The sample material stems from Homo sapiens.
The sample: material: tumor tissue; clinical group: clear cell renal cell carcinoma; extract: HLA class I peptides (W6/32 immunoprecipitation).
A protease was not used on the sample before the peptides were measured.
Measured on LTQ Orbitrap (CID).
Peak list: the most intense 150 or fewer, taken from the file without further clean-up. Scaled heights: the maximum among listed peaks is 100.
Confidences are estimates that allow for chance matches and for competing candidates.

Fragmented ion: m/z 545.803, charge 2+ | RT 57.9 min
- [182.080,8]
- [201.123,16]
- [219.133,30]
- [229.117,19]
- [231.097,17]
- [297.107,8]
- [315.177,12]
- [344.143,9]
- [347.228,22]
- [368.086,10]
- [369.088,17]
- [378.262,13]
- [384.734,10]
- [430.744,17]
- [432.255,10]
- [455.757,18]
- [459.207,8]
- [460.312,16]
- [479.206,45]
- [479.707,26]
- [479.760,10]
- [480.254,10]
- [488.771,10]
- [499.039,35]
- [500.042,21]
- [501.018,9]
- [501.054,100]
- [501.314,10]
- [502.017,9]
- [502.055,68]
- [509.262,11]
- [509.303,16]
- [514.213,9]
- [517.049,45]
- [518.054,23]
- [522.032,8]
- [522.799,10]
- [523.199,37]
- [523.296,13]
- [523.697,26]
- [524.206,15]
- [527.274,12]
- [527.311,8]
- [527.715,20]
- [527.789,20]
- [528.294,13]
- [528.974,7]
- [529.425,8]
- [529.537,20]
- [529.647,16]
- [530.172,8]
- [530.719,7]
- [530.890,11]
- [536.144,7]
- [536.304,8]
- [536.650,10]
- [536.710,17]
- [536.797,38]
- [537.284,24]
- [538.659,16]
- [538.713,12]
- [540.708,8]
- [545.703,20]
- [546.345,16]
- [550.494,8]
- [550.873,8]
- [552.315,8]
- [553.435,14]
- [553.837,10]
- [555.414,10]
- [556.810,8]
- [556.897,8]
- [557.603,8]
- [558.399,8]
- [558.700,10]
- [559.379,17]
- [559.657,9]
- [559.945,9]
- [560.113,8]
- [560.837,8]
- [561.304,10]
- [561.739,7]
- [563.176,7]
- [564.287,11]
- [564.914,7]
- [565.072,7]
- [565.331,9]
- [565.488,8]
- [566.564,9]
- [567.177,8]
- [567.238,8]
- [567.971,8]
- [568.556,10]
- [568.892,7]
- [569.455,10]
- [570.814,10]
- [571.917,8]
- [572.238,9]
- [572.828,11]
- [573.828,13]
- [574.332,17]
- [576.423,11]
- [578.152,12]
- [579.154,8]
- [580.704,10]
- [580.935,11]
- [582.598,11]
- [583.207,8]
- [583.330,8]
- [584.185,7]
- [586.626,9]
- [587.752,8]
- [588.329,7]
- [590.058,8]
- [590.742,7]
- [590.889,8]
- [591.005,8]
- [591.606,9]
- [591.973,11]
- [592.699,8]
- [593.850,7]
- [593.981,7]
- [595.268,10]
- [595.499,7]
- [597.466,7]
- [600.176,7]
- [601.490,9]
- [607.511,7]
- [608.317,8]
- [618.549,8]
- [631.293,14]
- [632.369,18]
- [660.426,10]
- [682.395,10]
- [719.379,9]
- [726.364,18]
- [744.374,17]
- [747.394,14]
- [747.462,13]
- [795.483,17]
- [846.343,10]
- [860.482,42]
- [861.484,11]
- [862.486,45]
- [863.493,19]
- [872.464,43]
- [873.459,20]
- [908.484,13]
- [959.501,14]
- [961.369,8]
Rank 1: VEDSTVLKSL [99%]
Elemental formula: C47H83N11O18
Calculated monoisotopic mass: 1089.5918 Da
Neutral mass: 1089.591 Da
Fragment assignments: y(2) 219.133, y(3) 347.228, y(4) 460.312, y(5) 559.379, y(6) 660.426, y(7) 747.462, y(8) 862.486, b(2) 229.117, b(3) 344.143, b(6) 631.293, b(7) 744.374, b(8) 872.464, b(9) 959.501, b(9)^2 480.254, b(5)-18 514.213, b(7)-18 726.364, a(2) 201.123, p-18^2 536.797, p-17^2 537.284, y(8) 13C 863.493